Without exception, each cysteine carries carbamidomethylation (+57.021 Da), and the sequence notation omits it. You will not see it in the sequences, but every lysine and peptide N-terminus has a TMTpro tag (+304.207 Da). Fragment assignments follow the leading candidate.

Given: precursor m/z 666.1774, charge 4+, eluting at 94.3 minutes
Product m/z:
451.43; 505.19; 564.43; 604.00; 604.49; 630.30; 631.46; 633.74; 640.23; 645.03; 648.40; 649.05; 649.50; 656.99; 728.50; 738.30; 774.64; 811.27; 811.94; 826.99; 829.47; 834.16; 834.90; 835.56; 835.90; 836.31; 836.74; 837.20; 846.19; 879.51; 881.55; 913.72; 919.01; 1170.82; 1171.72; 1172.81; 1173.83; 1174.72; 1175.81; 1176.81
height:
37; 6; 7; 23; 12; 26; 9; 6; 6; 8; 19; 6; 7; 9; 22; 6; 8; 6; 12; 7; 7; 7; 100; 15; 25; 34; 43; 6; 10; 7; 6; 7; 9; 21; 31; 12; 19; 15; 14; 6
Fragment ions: {"y1": 451.43, "y2": 564.43, "y4": 774.64, "y5 2+": 604.00, "y11 2+": 881.55, "y13 3+": 645.03, "b6": 829.47, "b13 2+": 728.50, "b14 3+": 630.30}
Suggested sequence: AVVGVVAGGGRIDKPILK
Certainty: highly likely
Mods: only the fixed ones; Formula: C103[13C]21H216N26[15N]6O30; Calculated monoisotopic mass: 2660.6887 Da; Precursor mass error: -3.1 ppm; Explained intensity: 23%; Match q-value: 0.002; Source protein: Large ribosomal subunit protein uL2 (RPL8, P62917); Protein's organism: Homo sapiens; Neutral mass: 2660.680 Da; Stretches of unproven order: A1-V5, G8-D13, P15-I16

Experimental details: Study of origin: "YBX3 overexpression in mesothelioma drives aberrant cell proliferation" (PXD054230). The analysed material came from Homo sapiens. Sample details: material: cultured cells; extract: OOPS interface (RNA-bound proteins); mixed conditions: mesothelioma patient-derived cell lines 7T, 8T, 13T and healthy primary control cells. The enzyme used for digestion was trypsin. Fragmentation was carried out by CID, with Orbitrap Fusion Lumos as the instrument. Low-resolution MS/MS; allow 0.5 m/z on fragment masses.